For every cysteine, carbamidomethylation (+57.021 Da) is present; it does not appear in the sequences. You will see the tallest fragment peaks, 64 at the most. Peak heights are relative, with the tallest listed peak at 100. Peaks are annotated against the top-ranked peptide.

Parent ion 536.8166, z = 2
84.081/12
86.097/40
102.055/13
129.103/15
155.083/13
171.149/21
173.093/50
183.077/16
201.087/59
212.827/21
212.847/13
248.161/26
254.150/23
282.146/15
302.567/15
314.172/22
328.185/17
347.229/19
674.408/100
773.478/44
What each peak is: {"imm K-NH3": 84.081, "imm L/I": 86.097, "a1": 102.055, "y1-H2O": 129.103, "a2": 173.093, "b2-H2O": 183.077, "b2": 201.087, "y2": 248.161, "b3-H2O": 282.146, "int VVD": 314.172, "int DVL": 328.185, "y3": 347.229, "y6": 674.408, "y7": 773.478}
Peptide call: EAVVDVLVTK (prob. 99%)
PTMs: none; Calculated mass: 1071.6176 Da; Mass error: +1.0 ppm; Matched intensity: 81%; Stretches of unproven order: E1-A2, D5-L7, T9-K10

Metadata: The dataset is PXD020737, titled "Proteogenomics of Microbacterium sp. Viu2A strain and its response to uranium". Sample source (organism): Microbacterium sp. Proteins separated briefly by SDS-PAGE, excised as polyacrylamide bands, trypsin-digested; peptides analysed by nanoLC-MS/MS on a Q Exactive HF with a 180-min gradient. Experimental condition: strain: Viu2A. Protease for the digest: trypsin. The instrument was Q Exactive HF.